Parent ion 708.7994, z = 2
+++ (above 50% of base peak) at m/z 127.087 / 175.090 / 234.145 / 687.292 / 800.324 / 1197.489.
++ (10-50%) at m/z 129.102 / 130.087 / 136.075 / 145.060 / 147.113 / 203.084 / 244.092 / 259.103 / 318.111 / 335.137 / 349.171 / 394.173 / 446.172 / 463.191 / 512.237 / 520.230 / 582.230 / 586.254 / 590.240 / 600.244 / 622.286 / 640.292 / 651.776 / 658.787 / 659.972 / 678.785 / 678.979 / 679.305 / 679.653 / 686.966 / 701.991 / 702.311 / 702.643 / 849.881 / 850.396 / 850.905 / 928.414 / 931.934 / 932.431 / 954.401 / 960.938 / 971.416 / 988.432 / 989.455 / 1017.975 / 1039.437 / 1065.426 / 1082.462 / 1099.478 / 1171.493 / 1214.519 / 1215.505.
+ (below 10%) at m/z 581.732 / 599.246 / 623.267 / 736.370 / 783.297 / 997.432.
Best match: AMDQK(carb)C(cam)QYDSK 90%
Molecular formula: C56H89N17O22S2
Calculated monoisotopic mass: 1415.5810 Da
Precursor mass error: +2.3 ppm
Matched intensity: 48%
Organism: Homo sapiens
Observed mass: 1415.584 Da
Residues whose order the peaks leave open: A1-M2
Peak identities: 129.102: y1-H2O; 130.087: y1-NH3; 136.075: Imm-Y; 147.113: y1; 175.090: a2; 203.084: b2; 234.145: y2; 244.092: int DQ; 318.111: b3; 349.171: y3; 446.172: b4; 512.237: y4; 599.246: y9-NH3++; 600.244: b5-NH3; 622.286: y5-H2O; 623.267: y5-NH3; 640.292: y5; 783.297: y6-NH3; 800.324: y6; 954.401: y7-NH3; 971.416: y7; 1082.462: y8-NH3; 1099.478: y8; 1197.489: y9-NH3; 1214.519: y9

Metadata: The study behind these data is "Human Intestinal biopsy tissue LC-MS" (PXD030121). The analysed material came from Homo sapiens. Sample details: material: colon biopsy tissue; clinical group: severe ulcerative colitis; treatment: none (no infliximab history). Peptides were produced with trypsin as the protease. Instrument: Orbitrap Exploris 480; fragmentation: HCD.